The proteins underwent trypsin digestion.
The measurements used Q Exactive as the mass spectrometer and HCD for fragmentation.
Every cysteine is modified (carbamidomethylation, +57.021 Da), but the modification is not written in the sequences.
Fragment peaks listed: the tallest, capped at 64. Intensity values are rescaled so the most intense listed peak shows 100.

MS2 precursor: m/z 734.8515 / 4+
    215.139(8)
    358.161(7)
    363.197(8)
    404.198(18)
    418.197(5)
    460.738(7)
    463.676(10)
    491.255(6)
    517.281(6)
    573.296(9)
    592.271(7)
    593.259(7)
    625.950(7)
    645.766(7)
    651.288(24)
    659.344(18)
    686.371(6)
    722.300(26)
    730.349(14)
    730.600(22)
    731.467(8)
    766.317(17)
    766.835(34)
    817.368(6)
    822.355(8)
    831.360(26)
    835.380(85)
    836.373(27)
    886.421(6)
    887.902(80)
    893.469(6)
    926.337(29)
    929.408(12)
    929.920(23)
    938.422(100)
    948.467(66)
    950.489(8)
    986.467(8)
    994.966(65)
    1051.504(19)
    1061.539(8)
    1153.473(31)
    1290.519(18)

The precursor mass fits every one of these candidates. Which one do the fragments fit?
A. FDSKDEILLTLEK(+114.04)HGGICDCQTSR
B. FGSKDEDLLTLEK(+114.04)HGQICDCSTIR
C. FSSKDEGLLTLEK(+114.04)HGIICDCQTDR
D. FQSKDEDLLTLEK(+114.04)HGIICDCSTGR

A, that is, FDSKDEILLTLEK(+114.04)HGGICDCQTSR.

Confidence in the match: very strong, 99%
Peaks accounted for: 215.139: internal LT; 358.161: internal DEI; 363.197: y3; 418.197: b7^2; 463.676: y7^2; 491.255: y4; 573.296: b10-NH3^2; 592.271: y14^3; 593.259: b5; 625.950: y15^3; 645.766: y11^2; 651.288: y5; 722.300: b6; 730.349: parent-H2O^4; 730.600: parent-NH3^4; 766.317: y6; 766.835: y12^2; 817.368: b7-H2O; 822.355: y13-H2O^2; 831.360: y13^2; 835.380: b7; 887.902: y14^2; 926.337: y7; 929.408: y15-H2O^2; 929.920: y15-NH3^2; 938.422: y15^2; 948.467: b8; 986.467: y16-NH3^2; 994.966: y16^2; 1051.504: y17^2; 1061.539: b9; 1153.473: y10; 1290.519: y11